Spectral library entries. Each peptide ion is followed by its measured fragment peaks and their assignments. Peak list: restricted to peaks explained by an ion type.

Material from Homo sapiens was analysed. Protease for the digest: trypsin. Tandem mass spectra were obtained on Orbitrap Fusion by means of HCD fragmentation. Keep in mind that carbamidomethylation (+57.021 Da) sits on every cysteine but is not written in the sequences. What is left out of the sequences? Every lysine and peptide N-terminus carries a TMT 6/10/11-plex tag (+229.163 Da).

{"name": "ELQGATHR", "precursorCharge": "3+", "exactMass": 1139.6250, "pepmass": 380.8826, "mass": [101.071, 102.055, 110.071, 112.087, 156.592, 158.092, 175.119, 207.115, 230.170, 239.114, 295.151, 312.178, 326.662, 331.218, 359.212, 396.199, 413.225, 444.301, 454.287, 472.297, 484.263, 524.258, 541.284, 600.353, 640.350, 652.316, 657.378, 711.388], "intensity": [15, 4, 57, 5, 7, 6, 57, 8, 67, 8, 11, 27, 5, 25, 100, 5, 35, 17, 6, 56, 12, 6, 47, 9, 11, 16, 18, 4], "annotation": ["imm. Q", "imm. E", "imm. H", "imm. R-NH3", "y2^2+", "y1-NH3", "y1", "y3^2+", "whole tag", "internal TH", "y2-NH3", "y2", "y6-NH3^2+", "a1", "b1", "y3-NH3", "y3", "a2", "b2-H2O", "b2", "y4", "y5-NH3", "y5", "b3", "b4-NH3", "y6-NH3", "b4", "b5-NH3"]}
Probability: 99%

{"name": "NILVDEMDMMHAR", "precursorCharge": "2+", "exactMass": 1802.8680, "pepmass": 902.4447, "mass": [104.053, 110.071, 175.119, 209.103, 230.170, 246.156, 269.107, 316.218, 344.213, 366.188, 383.215, 400.146, 429.302, 457.297, 570.382, 628.272, 645.297, 669.449, 743.296, 760.325, 779.868, 784.477, 891.363, 893.435, 893.932, 913.517, 1003.385, 1020.407, 1044.554, 1118.405, 1135.433, 1159.587, 1217.480, 1234.500, 1290.627, 1330.561, 1347.585, 1421.669, 1460.669], "intensity": [5, 28, 33, 5, 61, 11, 4, 12, 73, 11, 9, 4, 33, 59, 56, 5, 100, 26, 5, 7, 8, 52, 20, 11, 55, 17, 6, 72, 7, 6, 45, 56, 5, 49, 22, 5, 60, 22, 24], "annotation": ["imm. M", "imm. H", "y1", "internal HA", "whole tag", "y2", "internal MH", "a1", "b1", "y3-NH3", "y3", "internal MMH", "a2", "b2", "b3", "y5-NH3", "y5", "b4", "y6-NH3", "y6", "b11^2+", "b5", "y7", "precursor-H2O^2+", "precursor-NH3^2+", "b6", "y8-NH3", "y8", "b7", "y9-NH3", "y9", "b8", "y10-NH3", "y10", "b9", "y11-NH3", "y11", "b10", "y12"]}
Probability: 99%

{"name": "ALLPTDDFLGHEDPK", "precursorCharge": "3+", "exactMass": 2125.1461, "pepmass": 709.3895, "mass": [110.071, 120.081, 167.093, 195.088, 230.170, 267.108, 273.212, 301.207, 376.275, 382.136, 414.290, 427.732, 429.161, 439.157, 456.242, 473.328, 527.375, 586.319, 588.356, 703.386, 705.386, 717.398, 769.907, 800.396, 827.417, 827.922, 840.502, 854.459, 911.479, 955.531, 1102.600, 1215.682, 1272.703], "intensity": [31, 17, 6, 9, 17, 4, 4, 8, 15, 5, 16, 16, 9, 6, 8, 100, 46, 5, 16, 8, 6, 20, 6, 10, 10, 13, 11, 8, 16, 38, 18, 10, 21], "annotation": ["imm. H", "imm. F", "internal GH-CO", "internal GH", "whole tag", "internal HE", "a1", "b1", "y1", "internal HED", "b2", "y5^2+", "internal PTDD", "internal GHED", "y6^2+", "y2", "b3", "y8^2+", "y3", "precursor-H2O^3+", "b11^2+", "y4", "b12^2+", "y12^2+", "b13^2+", "b13^2+ isotope", "b6", "y5", "y6", "b7", "b8", "b9", "b10"]}
Probability: 99%

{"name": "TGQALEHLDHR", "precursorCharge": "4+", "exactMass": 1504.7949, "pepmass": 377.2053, "mass": [101.071, 102.055, 110.071, 157.108, 157.133, 158.092, 175.119, 185.128, 223.155, 230.170, 249.098, 251.150, 267.109, 294.167, 295.151, 303.223, 312.178, 331.217, 339.177, 360.244, 362.182, 366.177, 370.229, 380.192, 388.239, 394.693, 403.699, 427.204, 451.231, 460.240, 488.303, 495.220, 495.760, 499.271, 516.298, 522.279, 540.289, 559.341, 570.309, 587.336, 677.348, 806.391], "intensity": [3, 3, 36, 3, 11, 3, 26, 3, 5, 20, 16, 5, 11, 6, 5, 12, 100, 31, 19, 6, 4, 12, 4, 8, 46, 11, 5, 13, 3, 3, 10, 4, 3, 7, 21, 2, 24, 2, 7, 4, 15, 7], "annotation": ["imm. Q", "imm. E", "imm. H", "y1-H2O", "internal AL-CO", "y1-NH3", "y1", "internal AL", "internal HL-CO", "whole tag", "internal EH-H2O", "internal HL", "internal EH", "y2-H2O", "y2-NH3", "a1", "y2", "b1", "y5^2+", "a2", "internal LEH-H2O", "internal HLD", "b2-H2O", "internal LEH", "b2", "y6-H2O^2+", "y6^2+", "y3", "y7-H2O^2+", "y7^2+", "a3", "internal EHLD", "y8^2+", "b3-NH3", "b3", "y4-H2O", "y4", "a4", "b4-NH3", "b4", "y5", "y6"]}
Probability: 99%

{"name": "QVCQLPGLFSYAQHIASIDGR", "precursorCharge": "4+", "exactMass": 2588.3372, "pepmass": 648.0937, "mass": [101.071, 110.071, 120.081, 133.043, 136.076, 155.081, 175.119, 230.170, 232.140, 268.165, 289.096, 347.165, 358.228, 415.234, 434.733, 457.297, 547.283, 577.964, 578.299, 615.816, 617.327, 618.322, 659.331, 717.392, 731.406, 732.866, 745.386, 789.406, 817.917, 830.476, 858.471, 866.444, 868.462, 996.522, 1067.557, 1230.619, 1317.654, 1464.719], "intensity": [9, 8, 14, 13, 7, 21, 5, 8, 37, 20, 8, 5, 19, 4, 5, 45, 13, 6, 6, 5, 35, 42, 12, 18, 22, 17, 100, 5, 16, 7, 37, 49, 29, 17, 24, 15, 17, 7], "annotation": ["imm. Q", "imm. H", "imm. F", "imm. C(cam)", "imm. Y", "internal PG", "y1", "whole tag", "y2", "internal LPG", "internal CQ", "y3", "b1", "internal PGLF", "y8^2+", "b2", "y5", "y16^3+", "y16^3+ isotope", "y11^2+", "b3", "y6", "y12^2+", "a4", "y7", "y13^2+", "b4", "y14^2+", "y15^2+", "a5", "b5", "y16^2+", "y8", "y9", "y10", "y11", "y12", "y13"]}
Probability: 99%